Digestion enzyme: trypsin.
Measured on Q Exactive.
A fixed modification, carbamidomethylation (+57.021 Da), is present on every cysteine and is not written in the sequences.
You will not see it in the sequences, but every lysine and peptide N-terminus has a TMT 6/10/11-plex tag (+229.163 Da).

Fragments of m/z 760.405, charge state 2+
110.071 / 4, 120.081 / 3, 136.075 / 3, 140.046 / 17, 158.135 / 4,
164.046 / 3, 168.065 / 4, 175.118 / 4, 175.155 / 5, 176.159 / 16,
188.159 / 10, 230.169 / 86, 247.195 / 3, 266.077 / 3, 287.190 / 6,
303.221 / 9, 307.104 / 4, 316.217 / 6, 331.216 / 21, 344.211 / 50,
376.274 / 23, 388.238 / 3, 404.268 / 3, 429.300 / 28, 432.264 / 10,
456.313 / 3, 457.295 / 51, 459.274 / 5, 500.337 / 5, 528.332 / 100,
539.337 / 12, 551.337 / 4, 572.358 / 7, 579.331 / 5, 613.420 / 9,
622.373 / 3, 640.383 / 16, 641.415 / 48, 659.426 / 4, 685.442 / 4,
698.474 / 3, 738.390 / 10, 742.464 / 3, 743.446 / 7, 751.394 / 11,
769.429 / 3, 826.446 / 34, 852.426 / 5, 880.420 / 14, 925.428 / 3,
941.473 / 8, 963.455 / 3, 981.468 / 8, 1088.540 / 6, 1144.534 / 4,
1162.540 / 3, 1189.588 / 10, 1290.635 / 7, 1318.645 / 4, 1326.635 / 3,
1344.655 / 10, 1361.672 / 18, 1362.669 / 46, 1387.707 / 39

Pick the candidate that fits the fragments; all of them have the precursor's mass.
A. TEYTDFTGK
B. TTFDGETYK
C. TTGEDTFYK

TTFDGETYK, option B.

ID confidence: 99%
Assignments: y1 376.27, y2 539.34, y3 640.38, y4 769.43, y5 826.45, y6 941.47, y7 1088.54, y8 1189.59, b1 331.22, b2 432.26, b3 579.33, b6 880.42, b7 981.47, b8 1144.53, y3-H2O 622.37, b7-H2O 963.46, a1 303.22, a2 404.27, a3 551.34, a6 852.43, immonium F 120.08, immonium Y 136.08, intact tag 230.17